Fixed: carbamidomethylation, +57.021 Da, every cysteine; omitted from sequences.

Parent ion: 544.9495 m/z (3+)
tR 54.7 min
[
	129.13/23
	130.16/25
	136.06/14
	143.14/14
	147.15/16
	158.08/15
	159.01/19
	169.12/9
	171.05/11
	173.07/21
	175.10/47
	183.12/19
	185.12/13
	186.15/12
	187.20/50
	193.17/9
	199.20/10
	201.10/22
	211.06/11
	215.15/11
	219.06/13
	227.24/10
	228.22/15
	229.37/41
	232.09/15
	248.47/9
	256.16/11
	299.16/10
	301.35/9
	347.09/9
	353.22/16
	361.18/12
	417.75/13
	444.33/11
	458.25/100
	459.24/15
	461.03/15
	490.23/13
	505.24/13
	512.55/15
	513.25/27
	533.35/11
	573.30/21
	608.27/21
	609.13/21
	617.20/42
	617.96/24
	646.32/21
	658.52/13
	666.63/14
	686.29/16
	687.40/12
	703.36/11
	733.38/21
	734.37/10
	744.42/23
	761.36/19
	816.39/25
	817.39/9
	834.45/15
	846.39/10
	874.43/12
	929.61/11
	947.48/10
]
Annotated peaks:
143.14: b2
158.08: y1-NH3
175.10: y1
361.18: y3
417.75: b9^2+
458.25: y4
459.24: y4 isotope
505.24: b6
573.30: y5
686.29: y6
733.38: b8
734.37: b8 isotope
816.39: b9-H2O
817.39: b9-H2O isotope
834.45: b9
947.48: b10
Best candidate: AAGPHADITLLDPADR
Assignment confidence: 99%
Competing matches: n/a
Mods: none
Precursor error: -0.0 ppm
Backbone bonds with an ion: 9 of 15
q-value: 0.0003
From protein: Coproporphyrinogen III oxidase (hemY, I7FCD0)

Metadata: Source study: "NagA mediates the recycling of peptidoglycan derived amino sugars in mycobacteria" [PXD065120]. Organism of origin: Mycolicibacterium smegmatis. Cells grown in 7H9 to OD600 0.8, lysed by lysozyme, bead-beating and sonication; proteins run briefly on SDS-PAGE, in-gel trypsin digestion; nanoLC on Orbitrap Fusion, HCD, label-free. Conditions of this sample: material: whole cells; medium: Middlebrook 7H9; time: mid-exponential phase (OD600 0.8); genotype: nagA deletion mutant. Peptides were produced with trypsin as the protease. The spectra were recorded on Orbitrap Fusion. Fragment tolerance: 0.5 m/z.